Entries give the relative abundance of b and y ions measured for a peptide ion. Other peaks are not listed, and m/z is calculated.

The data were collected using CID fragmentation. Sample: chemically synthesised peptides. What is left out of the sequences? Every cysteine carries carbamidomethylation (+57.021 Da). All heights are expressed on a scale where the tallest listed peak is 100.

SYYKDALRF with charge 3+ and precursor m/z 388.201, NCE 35
166.086 1 y1+
218.139 1 y3++
251.103 13 b2+
253.658 1 y4++
271.634 1 b4++
311.171 1 y5++
322.187 2 y2+
329.148 1 b5++
364.666 1 b6++
375.219 2 y6++
414.166 1 b3+
421.208 1 b7++
435.271 4 y3+
456.751 100 y7++
499.259 2 b8++
506.309 2 y4+
538.282 10 y8++
542.261 1 b4+
621.336 3 y5+
657.288 1 b5+
728.325 1 b6+
749.430 1 y6+
912.494 1 y7+

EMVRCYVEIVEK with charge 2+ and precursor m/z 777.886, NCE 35
261.090 1 b2+
276.155 11 y2+
360.159 2 b3+
375.224 22 y3+
420.181 2 b6++
440.245 1 y7++
469.715 5 b7++
488.308 32 y4+
516.260 8 b4+
520.260 6 y8++
534.236 25 b8++
590.778 24 b9++
617.350 16 y5+
640.312 4 b10++
647.845 7 y10++
676.291 3 b5+
704.834 3 b11++
713.365 40 y11++
716.419 7 y6+
839.354 9 b6+
879.482 4 y7+
938.422 33 b7+
1039.513 11 y8+
1067.465 100 b8+
1180.549 68 b9+
1195.614 1 y9+
1279.617 84 b10+
1294.682 1 y10+
1408.660 50 b11+
1425.723 1 y11+

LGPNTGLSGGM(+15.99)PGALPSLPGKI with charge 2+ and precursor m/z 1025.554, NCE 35
317.218 1 y3+
382.208 1 b4+
414.271 49 y4+
483.256 1 b5+
525.321 1 y11++
527.355 6 y5+
540.278 1 b6+
614.387 2 y6+
627.350 1 y13++
653.362 3 b7+
699.376 1 y15++
711.440 100 y7+
740.394 2 b8+
784.429 1 y17++
797.415 1 b9+
824.524 22 y8+
854.437 1 b10+
891.975 1 y19++
895.561 3 y9+
940.501 25 y20++
952.583 2 y10+
960.006 1 b21++
969.012 3 y21++
1001.472 10 b11+
1049.635 49 y11+
1098.525 1 b12+
1155.546 2 b13+
1196.671 3 y12+
1226.583 10 b14+
1253.692 5 y13+
1310.714 14 y14+
1339.667 53 b15+
1397.746 18 y15+
1436.720 1 b16+
1510.830 2 y16+
1523.752 4 b17+
1567.851 6 y17+
1636.836 34 b18+
1668.899 2 y18+
1733.889 1 b19+
1782.942 1 y19+
1790.911 1 b20+

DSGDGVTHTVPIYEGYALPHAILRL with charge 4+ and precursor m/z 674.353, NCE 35
201.147 1 y3++
203.066 1 b2+
260.088 1 b3+
273.845 1 y7+++
288.203 1 y2+
293.208 1 y5++
311.540 1 y8+++
361.737 2 y6++
375.115 1 b4+
385.159 1 b8++
389.573 1 y10+++
401.287 1 y3+
408.580 1 y11+++
410.264 3 y7++
432.136 1 b5+
435.683 1 b9++
451.594 1 y12+++
485.217 19 b10++
502.324 4 y9++
505.949 8 y13+++
514.371 1 y4+
531.205 2 b6+
533.744 2 b11++
543.643 1 y14+++
575.994 3 y15+++
583.856 8 y10++
585.408 3 y5+
590.286 5 b12++
609.017 4 y16+++
612.367 28 y11++
642.700 2 y17+++
676.888 1 y12++
688.386 1 y18+++
722.467 11 y6+
727.680 2 b21+++
736.339 9 b14++
755.091 2 y20+++
758.420 27 y13++
764.849 3 b15++
765.374 2 b22+++
769.311 2 b8+
812.441 5 y22+++
814.962 3 y14++
819.520 6 y7+
831.448 26 y23+++
846.381 1 b16++
860.459 1 y24+++
863.488 100 y15++
870.359 4 b9+
881.900 2 b17++
913.022 1 y16++
932.604 1 y8+
938.442 2 b18++
963.546 1 y17++
969.427 32 b10+
1003.641 1 y9+
1055.497 1 b20++
1066.480 1 b11+
1082.599 1 y19++
1091.016 1 b21++
1132.134 1 y20++
1147.558 1 b22++
1160.644 1 y21++
1166.704 1 y10+
1179.564 2 b12+
1223.726 1 y11+
1342.627 1 b13+
1352.769 1 y12+
1515.832 1 y13+
1628.916 1 y14+

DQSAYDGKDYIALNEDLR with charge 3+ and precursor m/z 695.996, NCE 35
202.119 1 y3++
244.093 8 b2+
288.203 15 y2+
331.125 3 b3+
380.203 6 y6++
402.162 8 b4+
403.230 11 y3+
415.722 12 y7++
433.188 3 b8++
472.264 5 y8++
490.701 2 b9++
532.273 19 y4+
553.796 2 y9++
565.225 13 b5+
572.233 10 b10++
611.309 6 y10++
628.775 17 b11++
646.315 70 y5+
664.294 67 b12++
675.357 10 y11++
680.252 13 b6+
703.867 6 y12++
720.836 40 b13++
737.274 3 b7+
759.400 37 y6+
761.381 20 y13++
777.857 8 b14++
830.437 56 y7+
842.912 48 y14++
865.369 16 b8+
878.431 23 y15++
899.892 8 b16++
921.947 100 y16++
943.521 19 y8+
956.434 17 b17++
980.396 3 b9+
985.976 1 y17++
1106.584 1 y9+
1143.459 12 b10+
1221.611 1 y10+
1256.543 9 b11+
1327.580 6 b12+
1440.664 2 b13+

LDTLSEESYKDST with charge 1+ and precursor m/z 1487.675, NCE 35
450.219 4 y4+
530.282 1 b5+
613.283 12 y5+
659.325 2 b6+
700.315 17 y6+
788.367 6 b7+
829.357 14 y7+
875.399 6 b8+
958.400 6 y8+
1038.463 18 b9+
1045.432 20 y9+
1158.516 4 y10+
1166.558 7 b10+
1259.564 68 y11+
1281.584 100 b11+
1368.617 70 b12+
1374.591 3 y12+

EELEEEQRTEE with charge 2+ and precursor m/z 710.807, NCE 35
259.092 21 b2+
277.103 6 y2+
331.659 1 y5++
372.177 11 b3+
378.151 10 y3+
460.701 1 y7++
501.219 8 b4+
522.236 3 b8++
525.223 3 y8++
534.252 37 y4+
572.759 12 b9++
581.765 13 y9++
630.262 7 b5+
637.281 100 b10++
646.286 2 y10++
662.310 28 y5+
759.304 10 b6+
791.353 34 y6+
887.363 14 b7+
920.396 44 y7+
1043.464 24 b8+
1049.438 20 y8+
1144.512 27 b9+
1162.522 15 y9+
1273.554 8 b10+
1291.565 1 y10+

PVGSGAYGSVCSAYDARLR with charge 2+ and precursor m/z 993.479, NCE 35
288.203 1 y2+
341.182 3 b4+
398.203 1 b5+
444.304 2 y3+
469.241 4 b6+
515.341 100 y4+
556.269 1 y9++
630.368 5 y5+
632.304 5 b7+
649.320 1 y11++
677.830 4 y12++
689.325 4 b8+
759.362 8 y13++
776.357 9 b9+
793.432 4 y6+
794.880 4 y14++
823.391 10 y15++
849.881 3 b17++
864.469 3 y7+
866.907 9 y16++
875.426 5 b10+
895.418 24 y17++
906.423 4 b18++
944.952 8 y18++
951.501 6 y8+
1035.456 3 b11+
1111.531 5 y9+
1122.488 2 b12+
1193.526 10 b13+
1210.600 3 y10+
1297.632 3 y11+
1354.653 5 y12+
1356.589 4 b14+
1471.616 69 b15+
1517.717 2 y13+
1542.653 1 b16+
1588.754 1 y14+
1645.775 1 y15+
1698.754 5 b17+
1732.807 1 y16+
1789.829 1 y17+
1811.838 11 b18+

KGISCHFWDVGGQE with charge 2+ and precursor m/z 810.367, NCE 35
276.119 3 y2+
299.208 1 b3+
333.140 2 y3+
386.240 1 b4+
390.162 9 y4+
489.230 10 y5+
508.742 1 b8++
537.736 1 y9++
546.270 3 b5+
566.256 12 b9++
604.257 8 y6+
615.790 17 b10++
617.751 1 y10++
644.301 13 b11++
661.267 1 y11++
672.811 13 b12++
683.329 17 b6+
717.809 2 y12++
736.841 100 b13++
746.320 7 y13++
790.337 17 y7+
830.398 26 b7+
937.405 7 y8+
1016.477 32 b8+
1074.464 7 y9+
1131.504 34 b9+
1230.572 48 b10+
1234.495 2 y10+
1287.594 12 b11+
1321.527 4 y11+
1344.615 12 b12+
1434.611 1 y12+
1472.674 1 b13+
1491.632 3 y13+

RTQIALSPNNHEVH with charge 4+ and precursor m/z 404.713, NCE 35
128.076 1 y2++
156.077 3 y1+
193.611 1 b3++
212.435 1 y5+++
250.153 5 b4++
250.449 5 y6+++
255.145 1 y2+
258.156 1 b2+
261.127 1 y4++
282.800 1 y7+++
285.672 26 b5++
311.811 2 y8+++
318.148 1 y5++
342.214 4 b6++
349.505 5 y9+++
373.184 5 y10+++
375.170 1 y6++
384.188 2 y3+
386.215 18 b3+
411.555 1 b11+++
423.696 10 y7++
434.256 1 b8++
453.565 1 y12+++
454.569 1 b12+++
467.212 16 y8++
487.248 1 y13+++
487.592 1 b13+++
499.299 18 b4+
521.247 1 y4+
523.754 100 y9++
548.299 1 b10++
559.273 18 y10++
570.336 5 b5+
615.815 2 y11++
616.828 1 b11++
635.290 1 y5+
681.350 1 b12++
683.420 1 b6+
730.368 1 y13++
749.333 1 y6+
770.452 1 b7+
846.385 1 y7+
933.417 1 y8+

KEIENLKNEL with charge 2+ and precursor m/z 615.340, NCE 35
258.145 7 b2+
261.145 3 y2+
307.661 1 b5++
364.203 1 b6++
371.229 15 b3+
375.187 10 y3+
428.250 3 b7++
430.230 1 y7++
485.272 24 b8++
500.271 17 b4+
503.282 26 y4+
549.793 100 b9++
551.293 2 y9++
727.398 40 b6+
730.409 23 y6+
855.493 54 b7+
859.452 18 y7+
969.536 8 b8+
972.536 28 y8+
1098.579 2 b9+
1101.579 24 y9+

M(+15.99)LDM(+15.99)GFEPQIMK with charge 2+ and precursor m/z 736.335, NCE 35
261.127 8 b2+
278.153 14 y2+
373.199 1 y6++
376.154 9 b3+
391.237 8 y3+
519.296 3 y4+
523.189 10 b4+
548.762 1 y9++
580.211 4 b5+
606.275 7 y10++
616.349 100 y5+
662.817 2 y11++
727.279 81 b6+
745.391 21 y6+
856.322 47 b7+
892.460 11 y7+
949.481 37 y8+
953.374 1 b8+
1081.433 9 b9+
1096.517 22 y9+
1194.517 25 b10+
1211.543 32 y10+
1324.628 2 y11+
1325.557 11 b11+